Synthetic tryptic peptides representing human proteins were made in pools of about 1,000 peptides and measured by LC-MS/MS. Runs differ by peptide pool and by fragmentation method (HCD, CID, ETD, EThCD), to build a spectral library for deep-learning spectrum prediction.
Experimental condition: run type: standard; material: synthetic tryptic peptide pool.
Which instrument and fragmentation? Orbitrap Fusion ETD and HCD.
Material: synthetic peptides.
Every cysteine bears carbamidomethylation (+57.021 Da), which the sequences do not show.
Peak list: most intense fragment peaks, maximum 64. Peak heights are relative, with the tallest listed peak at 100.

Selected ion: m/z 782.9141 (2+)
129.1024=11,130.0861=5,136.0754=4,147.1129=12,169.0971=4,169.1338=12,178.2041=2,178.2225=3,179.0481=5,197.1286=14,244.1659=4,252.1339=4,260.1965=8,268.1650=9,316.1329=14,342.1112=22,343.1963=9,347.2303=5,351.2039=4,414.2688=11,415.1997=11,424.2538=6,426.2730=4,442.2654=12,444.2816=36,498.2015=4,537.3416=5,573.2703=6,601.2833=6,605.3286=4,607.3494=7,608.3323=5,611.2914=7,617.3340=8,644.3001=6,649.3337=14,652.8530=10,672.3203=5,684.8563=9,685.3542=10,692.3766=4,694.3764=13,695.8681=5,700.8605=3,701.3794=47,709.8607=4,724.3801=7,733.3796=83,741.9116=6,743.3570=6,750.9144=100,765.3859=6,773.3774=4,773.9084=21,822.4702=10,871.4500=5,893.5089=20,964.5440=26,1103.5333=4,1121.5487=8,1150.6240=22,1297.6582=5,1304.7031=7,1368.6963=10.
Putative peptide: VPAM[Oxidation]WAAKSYPSLK [0.99]
Modifications: oxidation on M4
Formula: C73H113N17O19S
Monoisotopic mass: 1563.8119 Da
Error: +1.1 ppm
Share of listed intensity explained: 81%
Backbone bonds with an ion: 13 of 13
Measured neutral mass: 1563.814 Da
Peak labels: {"147.1129": "y1+", "260.1965": "y2+", "347.2303": "y3+", "444.2816": "y4+", "607.3494": "y5+", "694.3764": "y6+", "822.4702": "y7+", "893.5089": "y8+", "964.5440": "y9+", "1150.6240": "y10+", "1297.6582": "y11+", "649.3337": "y11++", "1368.6963": "y12+", "684.8563": "y12++", "733.3796": "y13++", "197.1286": "b2+", "268.1650": "b3+", "415.1997": "b4+", "601.2833": "b5+", "672.3203": "b6+", "743.3570": "b7+", "871.4500": "b8+", "1121.5487": "b10+", "709.8607": "b13++", "129.1024": "y1-H2O+", "130.0861": "y1-NH3+", "426.2730": "y4-H2O+", "617.3340": "y11-CH4SO++", "1304.7031": "y12-CH4SO+", "652.8530": "y12-CH4SO++", "701.3794": "y13-CH4SO++", "724.3801": "y13-H2O++", "351.2039": "b4-CH4SO+", "1103.5333": "b10-H2O+", "700.8605": "b13-H2O++", "169.1338": "a2+", "750.9144": "p-CH4SO++", "773.9084": "p-H2O++", "169.0971": "internal-PA", "316.1329": "internal-PAM[Oxidation]", "136.0754": "immonium Y", "685.3542": "y12++ iso1"}